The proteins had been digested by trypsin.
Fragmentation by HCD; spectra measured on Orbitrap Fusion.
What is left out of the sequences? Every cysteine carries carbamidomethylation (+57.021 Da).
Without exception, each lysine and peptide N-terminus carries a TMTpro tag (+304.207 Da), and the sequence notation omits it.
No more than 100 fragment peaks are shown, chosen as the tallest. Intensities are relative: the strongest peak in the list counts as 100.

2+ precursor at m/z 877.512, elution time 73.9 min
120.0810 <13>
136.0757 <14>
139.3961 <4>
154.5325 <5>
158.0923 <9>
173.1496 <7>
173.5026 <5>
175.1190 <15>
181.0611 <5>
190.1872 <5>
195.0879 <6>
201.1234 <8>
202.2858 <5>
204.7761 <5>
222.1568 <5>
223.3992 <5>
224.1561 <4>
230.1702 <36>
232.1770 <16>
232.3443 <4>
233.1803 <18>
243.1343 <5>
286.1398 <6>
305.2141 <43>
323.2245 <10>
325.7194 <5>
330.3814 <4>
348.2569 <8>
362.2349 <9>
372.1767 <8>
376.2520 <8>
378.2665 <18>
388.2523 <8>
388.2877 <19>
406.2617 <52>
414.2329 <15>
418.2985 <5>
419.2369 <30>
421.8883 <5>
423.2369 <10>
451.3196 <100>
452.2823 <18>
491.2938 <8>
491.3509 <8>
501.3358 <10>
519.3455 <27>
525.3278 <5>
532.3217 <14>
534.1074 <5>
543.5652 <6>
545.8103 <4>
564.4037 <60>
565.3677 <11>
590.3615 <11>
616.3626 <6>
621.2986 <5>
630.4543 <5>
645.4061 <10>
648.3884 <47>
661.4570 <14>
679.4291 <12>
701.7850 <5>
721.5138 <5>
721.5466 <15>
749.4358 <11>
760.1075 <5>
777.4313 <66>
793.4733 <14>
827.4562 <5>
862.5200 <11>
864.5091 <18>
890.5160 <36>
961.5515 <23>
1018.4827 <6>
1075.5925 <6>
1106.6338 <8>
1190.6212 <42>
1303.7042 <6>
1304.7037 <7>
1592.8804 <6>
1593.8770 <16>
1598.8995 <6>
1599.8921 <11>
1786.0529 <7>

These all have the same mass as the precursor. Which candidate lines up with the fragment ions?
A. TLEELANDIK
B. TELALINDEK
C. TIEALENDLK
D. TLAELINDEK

The answer is A, TLEELANDIK.

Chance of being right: 99%
Peak assignments: 451.3196 -> y1 | 564.4037 -> y2 | 679.4291 -> y3 | 793.4733 -> y4 | 864.5091 -> y5 | 1106.6338 -> y7 | 406.2617 -> b1 | 519.3455 -> b2 | 648.3884 -> b3 | 777.4313 -> b4 | 890.5160 -> b5 | 961.5515 -> b6 | 1075.5925 -> b7 | 1190.6212 -> b8 | 1303.7042 -> b9 | 501.3358 -> b2-H2O | 378.2665 -> a1 | 491.3509 -> a2 | 749.4358 -> a4 | 862.5200 -> a5 | 243.1343 -> internal-LE | 372.1767 -> internal-LEE | 305.2141 -> tag ion | 1304.7037 -> b9 13C